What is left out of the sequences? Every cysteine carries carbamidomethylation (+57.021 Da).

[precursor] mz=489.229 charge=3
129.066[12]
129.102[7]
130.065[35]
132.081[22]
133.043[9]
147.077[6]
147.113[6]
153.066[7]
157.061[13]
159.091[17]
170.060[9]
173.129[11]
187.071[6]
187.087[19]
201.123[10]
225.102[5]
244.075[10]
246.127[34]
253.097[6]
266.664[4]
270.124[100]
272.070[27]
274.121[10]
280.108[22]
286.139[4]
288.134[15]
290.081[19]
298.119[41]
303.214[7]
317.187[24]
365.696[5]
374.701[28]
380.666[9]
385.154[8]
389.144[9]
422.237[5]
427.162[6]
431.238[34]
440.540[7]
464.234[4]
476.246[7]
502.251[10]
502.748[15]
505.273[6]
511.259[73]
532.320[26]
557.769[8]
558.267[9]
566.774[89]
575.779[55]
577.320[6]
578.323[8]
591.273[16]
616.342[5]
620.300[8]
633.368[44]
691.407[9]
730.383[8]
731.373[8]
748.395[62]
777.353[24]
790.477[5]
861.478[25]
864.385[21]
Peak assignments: 147.113: y1 +K, 303.214: y2 +R, 532.320: y4 +TQ, 266.664: y4++, 633.368: y5 +T, 317.187: y5++, 748.395: y6 +D, 374.701: y6++, 861.478: y7 +L, 511.259: y8++ +C, 575.779: y9++ +E, 129.102: y1-H2O, 616.342: y5-NH3, 730.383: y6-H2O, 731.373: y6-NH3, 365.696: y6-H2O++, 422.237: y7-H2O++, 502.251: y8-H2O++, 502.748: y8-NH3++, 566.774: y9-H2O++, 298.119: b2-H2O, 427.162: b3-H2O, 288.134: a2, 246.127: int(CL-CO), 272.070: int(EC-H2O), 274.121: int(CL), 290.081: int(EC), 133.043: imm. C(cam), 159.091: imm. W
Best hit: EWECLDTTQRK, very high
Elemental formula: C61H96N18O22S; Intensity explained: 58%

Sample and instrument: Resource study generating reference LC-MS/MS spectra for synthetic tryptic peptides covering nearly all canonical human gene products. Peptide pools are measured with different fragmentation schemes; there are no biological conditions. Sample details: run type: standard. Dissociation method: HCD. Source: synthetic peptides.